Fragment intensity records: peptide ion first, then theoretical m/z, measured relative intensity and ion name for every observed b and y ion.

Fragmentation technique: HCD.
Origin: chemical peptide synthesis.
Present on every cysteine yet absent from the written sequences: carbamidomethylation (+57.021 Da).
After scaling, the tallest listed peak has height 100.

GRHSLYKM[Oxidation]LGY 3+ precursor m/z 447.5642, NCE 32
(182.0812 100%) (y1)
(438.2208 63%) (b4)
(351.1888 45%) (b3)
(551.3049 42%) (b5)
(714.3682 41%) (b6)
(239.1026 37%) (y2)
(842.4631 28%) (b7)
(219.6140 28%) (b4++)
(214.1299 23%) (b2)
(627.3171 17%) (y5)
(176.0980 17%) (b3++)
(790.3804 14%) (y6)
(495.2529 13%) (b8++)
(421.7352 12%) (b7++)
(276.1561 9%) (b5++)
(580.3057 9%) (b10++)
(352.1867 9%) (y3)
(357.6877 6%) (b6++)
(495.7519 5%) (y8++)
(551.7949 5%) (b9++)
(499.2221 4%) (y4)

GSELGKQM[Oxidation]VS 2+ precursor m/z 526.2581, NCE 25
(665.3287 100%) (y6)
(424.2025 53%) (b8++)
(274.1034 41%) (b3)
(847.3978 41%) (b8)
(778.4128 40%) (y7)
(205.1183 21%) (y2)
(473.7368 20%) (b9++)
(387.1874 20%) (b4)
(145.0608 13%) (b2)
(389.7100 10%) (y7++)
(700.3624 9%) (b7)
(608.3073 8%) (y5)
(454.2313 8%) (y8++)
(907.4553 6%) (y8)
(480.2122 5%) (y4)
(106.0499 4%) (y1)
(444.2089 4%) (b5)
(350.6848 4%) (b7++)
(352.1537 4%) (y3)
(946.4662 3%) (b9)
(572.3038 2%) (b6)
(497.7473 2%) (y9++)
(333.1680 1%) (y6++)

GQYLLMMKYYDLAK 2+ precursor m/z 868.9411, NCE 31
(349.1506 100%) (b3)
(186.0873 92%) (b2)
(1162.5635 61%) (y9)
(1275.6476 47%) (y10)
(1031.5231 37%) (y8)
(462.2347 33%) (b4)
(218.1499 30%) (y2)
(772.3876 28%) (y6)
(147.1128 28%) (y1)
(900.4825 26%) (y7)
(776.4011 26%) (y12++)
(331.2340 24%) (y3)
(694.8694 17%) (y11++)
(638.3275 16%) (y10++)
(575.3188 16%) (b5)
(609.3243 15%) (y5)
(1388.7317 15%) (y11)
(1406.6483 13%) (b11)
(1551.7949 12%) (y12)
(446.2609 12%) (y4)
(706.3593 12%) (b6)
(1128.5580 7%) (b9)
(581.7854 6%) (y9++)
(837.3997 6%) (b7)
(1291.6213 3%) (b10)
(1519.7324 3%) (b12)
(1590.7695 3%) (b13)
(840.4304 2%) (y13++)
(965.4947 1%) (b8)
(703.8278 1%) (b11++)
(516.2651 1%) (y8++)

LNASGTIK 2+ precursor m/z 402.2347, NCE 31
(690.3781 100%) (y7)
(576.3351 98%) (y6)
(147.1128 57%) (y1)
(228.1343 45%) (b2)
(505.2980 35%) (y5)
(418.2660 26%) (y4)
(260.1969 15%) (y2)

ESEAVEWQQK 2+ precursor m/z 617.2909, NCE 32
(718.3519 100%) (y5)
(589.3093 59%) (y4)
(817.4203 53%) (y6)
(888.4574 44%) (y7)
(275.1714 25%) (y2)
(217.0819 19%) (b2)
(403.2299 16%) (y3)
(1017.5000 16%) (y8)
(346.1245 13%) (b3)
(147.1128 11%) (y1)
(417.1616 11%) (b4)
(409.2138 3%) (y6++)
(1104.5320 2%) (y9)
(516.2300 2%) (b5)

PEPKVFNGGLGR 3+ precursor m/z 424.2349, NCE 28
(522.8011 100%) (y10++)
(227.1026 36%) (b2)
(819.4471 34%) (y8)
(720.3787 33%) (y7)
(459.2674 30%) (y5)
(573.3104 23%) (y6)
(474.2747 12%) (y9++)
(175.1190 8%) (y1)
(402.2459 8%) (y4)
(587.3224 6%) (y11++)
(345.2245 5%) (y3)
(947.5421 3%) (y9)
(232.1404 3%) (y2)